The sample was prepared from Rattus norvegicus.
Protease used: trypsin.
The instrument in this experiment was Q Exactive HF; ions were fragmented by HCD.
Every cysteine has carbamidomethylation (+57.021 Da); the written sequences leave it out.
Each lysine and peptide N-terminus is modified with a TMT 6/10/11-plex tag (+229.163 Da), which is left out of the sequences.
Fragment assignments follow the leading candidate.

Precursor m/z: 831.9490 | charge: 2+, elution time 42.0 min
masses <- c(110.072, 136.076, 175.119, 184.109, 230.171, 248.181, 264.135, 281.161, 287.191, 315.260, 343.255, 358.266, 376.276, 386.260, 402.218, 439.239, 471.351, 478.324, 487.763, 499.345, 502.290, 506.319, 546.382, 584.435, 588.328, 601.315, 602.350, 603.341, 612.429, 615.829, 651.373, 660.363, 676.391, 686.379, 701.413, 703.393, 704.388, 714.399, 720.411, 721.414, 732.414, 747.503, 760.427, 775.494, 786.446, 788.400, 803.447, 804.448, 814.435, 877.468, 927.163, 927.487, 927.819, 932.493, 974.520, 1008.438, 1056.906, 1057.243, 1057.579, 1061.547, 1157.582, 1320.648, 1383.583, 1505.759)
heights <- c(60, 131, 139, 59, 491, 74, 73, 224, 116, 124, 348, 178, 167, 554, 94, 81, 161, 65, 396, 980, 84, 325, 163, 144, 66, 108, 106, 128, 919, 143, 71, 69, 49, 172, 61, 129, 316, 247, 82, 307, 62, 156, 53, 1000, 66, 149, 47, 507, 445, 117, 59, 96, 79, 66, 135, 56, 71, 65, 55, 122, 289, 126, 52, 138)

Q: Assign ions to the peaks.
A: y1 175.119, y11 1157.582, y12 1320.648, b1 343.255, b2 506.319, b4 732.414, b5 803.447, b6 932.493, b7 1061.547, b4-H2O 714.399, a1 315.260, a2 478.324, immonium Y 136.076, tag ion 230.171

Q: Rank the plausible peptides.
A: LYPEAEEIGASVR - near certain, 99%

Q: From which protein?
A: RUN and FYVE domain containing 2 (Rufy2, A0A0G2K4D6), residues 212 to 224.

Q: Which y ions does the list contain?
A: y1, y11 and y12.

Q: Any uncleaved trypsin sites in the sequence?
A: No, none.